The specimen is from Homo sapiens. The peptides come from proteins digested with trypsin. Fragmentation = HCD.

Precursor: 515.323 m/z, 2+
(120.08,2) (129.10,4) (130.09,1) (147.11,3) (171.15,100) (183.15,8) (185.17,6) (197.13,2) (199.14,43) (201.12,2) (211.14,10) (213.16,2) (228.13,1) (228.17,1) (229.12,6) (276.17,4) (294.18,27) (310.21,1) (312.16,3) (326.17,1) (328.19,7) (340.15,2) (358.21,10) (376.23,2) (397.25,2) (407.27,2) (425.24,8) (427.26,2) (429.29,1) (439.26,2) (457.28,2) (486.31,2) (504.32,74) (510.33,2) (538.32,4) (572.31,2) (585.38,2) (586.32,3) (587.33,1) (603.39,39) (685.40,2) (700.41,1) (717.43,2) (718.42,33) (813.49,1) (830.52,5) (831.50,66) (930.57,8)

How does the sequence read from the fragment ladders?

The precursor m/z of 515.323 at charge 2+ translates to a neutral mass of 1028.631 Da.

Beginning at water plus a proton (19.018), read the y ions from the C-terminus:
y1 147.11: +128.09 = K
y2 294.18: +147.07 = F
y3 407.27: +113.09 = L/I
y4 504.32: +97.05 = P
y5 603.39: +99.07 = V
y6 718.42: +115.03 = tentatively D
y7 831.50: +113.08 = L/I
y8 930.57: +99.07 = V
Taking the last y ion from MH+ leaves 99.07 = V

With a proton (1.007) as the starting point, the b ladder from the N-terminus reads:
b2 199.14: +198.13 = tentatively V + V
b4 427.26: +228.12 = a gap (could be D + L/I, or E + V, in either order)

Result: VVL(115.03 Da)VPLFK, incomplete where a mass is shown. L = Leu or Ile.

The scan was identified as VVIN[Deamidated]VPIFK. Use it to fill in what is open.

Gap 115.03 -> N[Deamidated] (115.027)
Total: 1028.627 Da calculated, 1028.631 Da from the precursor.

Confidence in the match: very high
Assignments: y_1 at 147.11 | y_2 at 294.18 | y_3 at 407.27 | y_4 at 504.32 | y_5 at 603.39 | y_6 at 718.42 | y_7 at 831.50 | y_8 at 930.57 | b_2 at 199.14 | b_4 at 427.26 | y_1-H2O at 129.10 | y_1-NH3 at 130.09 | y_2-H2O at 276.17 | y_4-H2O at 486.31 | y_8-NH3(2+) at 457.28 | a_2 at 171.15 | PI-CO internal at 183.15 | VI-CO internal at 185.17 | VP internal at 197.13 | IN[Deamidated]-CO internal at 201.12 | PI internal at 211.14 | VI internal at 213.16 | IN[Deamidated] internal at 229.12 | VPI internal at 310.21 | N[Deamidated]VP internal at 312.16 | VIN[Deamidated] internal at 328.19 | PIF internal at 358.21 | IN[Deamidated]VP internal at 425.24 | imm(F) at 120.08